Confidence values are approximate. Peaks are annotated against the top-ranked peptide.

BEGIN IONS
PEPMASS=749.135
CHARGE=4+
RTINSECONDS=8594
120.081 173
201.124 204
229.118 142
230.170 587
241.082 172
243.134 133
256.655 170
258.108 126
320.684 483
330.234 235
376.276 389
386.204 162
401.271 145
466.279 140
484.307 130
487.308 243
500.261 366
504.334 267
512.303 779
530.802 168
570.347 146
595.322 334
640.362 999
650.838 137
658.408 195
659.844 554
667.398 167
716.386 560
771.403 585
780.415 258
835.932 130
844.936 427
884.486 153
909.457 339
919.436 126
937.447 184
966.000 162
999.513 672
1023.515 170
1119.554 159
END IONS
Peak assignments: 376.28 y1, 504.33 y2, 466.28 y6^2, 530.80 y7^2, 595.32 y8^2, 659.84 y9^2, 716.39 y10^2, 780.42 y11^2, 844.94 y12^2, 909.46 y13^2, 966.00 y14^2, 1023.52 y15^2, 487.31 y2-NH3, 650.84 y9-H2O^2, 771.40 y11-H2O^2, 835.93 y12-H2O^2, 512.30 b3-CH4SO, 640.36 b4-CH4SO, 884.49 b6-CH4SO, 999.51 b7-CH4SO, 201.12 int LD-CO, 229.12 int LD, 243.13 int LE, 258.11 int EQ, 230.17 intact tag
Shortlist:
1. [+229.1629]-M[+15.9949]AQQMLDLEEQLEEEEAARQK[+229.1629] | 60%
2. [+229.1629]-MAQQM[+15.9949]LDLEEQLEEEEAARQK[+229.1629] | 30%
Localization is not certain.
From protein: Myosin-11 (MYH11, P35749) | Species: Homo sapiens | Observed mass: 2992.511 Da

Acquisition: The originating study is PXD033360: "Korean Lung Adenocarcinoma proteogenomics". The sample derives from Homo sapiens. Protein digestion was performed with trypsin. Mass spectrometer Q Exactive, fragmentation HCD.